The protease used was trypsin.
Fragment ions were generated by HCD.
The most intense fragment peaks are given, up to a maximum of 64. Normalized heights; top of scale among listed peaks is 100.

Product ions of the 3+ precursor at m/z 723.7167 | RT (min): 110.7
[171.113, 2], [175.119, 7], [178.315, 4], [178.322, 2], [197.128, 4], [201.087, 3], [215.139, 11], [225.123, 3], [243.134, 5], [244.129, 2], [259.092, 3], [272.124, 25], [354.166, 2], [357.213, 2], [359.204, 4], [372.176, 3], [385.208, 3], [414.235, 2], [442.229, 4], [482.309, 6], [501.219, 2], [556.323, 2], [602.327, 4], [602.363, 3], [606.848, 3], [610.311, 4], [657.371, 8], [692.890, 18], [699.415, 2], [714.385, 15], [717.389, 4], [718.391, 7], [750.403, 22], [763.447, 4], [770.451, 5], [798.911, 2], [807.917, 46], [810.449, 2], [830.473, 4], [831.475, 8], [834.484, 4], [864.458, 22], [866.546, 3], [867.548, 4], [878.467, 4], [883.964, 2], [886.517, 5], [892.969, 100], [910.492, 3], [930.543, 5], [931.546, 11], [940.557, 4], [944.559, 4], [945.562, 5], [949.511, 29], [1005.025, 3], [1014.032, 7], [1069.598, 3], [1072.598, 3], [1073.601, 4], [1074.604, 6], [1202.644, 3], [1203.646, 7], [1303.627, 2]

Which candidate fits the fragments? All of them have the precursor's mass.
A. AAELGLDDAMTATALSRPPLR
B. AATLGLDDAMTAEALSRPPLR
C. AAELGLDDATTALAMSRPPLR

C, i.e. AAELGLDDATTALAMSRPPLR. Counting the matched b and y ions gives 13 for A, 7 for B and 15 for C.

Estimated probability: 0.99
Matched peaks: 171.113 int LG, 175.119 y1, 201.087 int AE, 244.129 a3, 272.124 b3, 357.213 a4, 385.208 b4, 414.235 a5, 442.229 b5, 482.309 y4, 556.323 y10^2, 606.848 y11^2, 657.371 y12^2, 692.890 y13^2, 750.403 y14^2, 798.911 y15-H2O^2, 807.917 y15^2, 864.458 y16^2, 883.964 y17-H2O^2, 892.969 y17^2, 910.492 y8-NH3, 949.511 y18^2, 1005.025 y19-H2O^2, 1014.032 y19^2
Probable co-eluting peptide: ELEELLDALKDR [z=2] - 243.134 b2, 372.176 b3, 501.219 b4, 602.363 y5, 717.389 y6, 830.473 y7, 1072.598 y9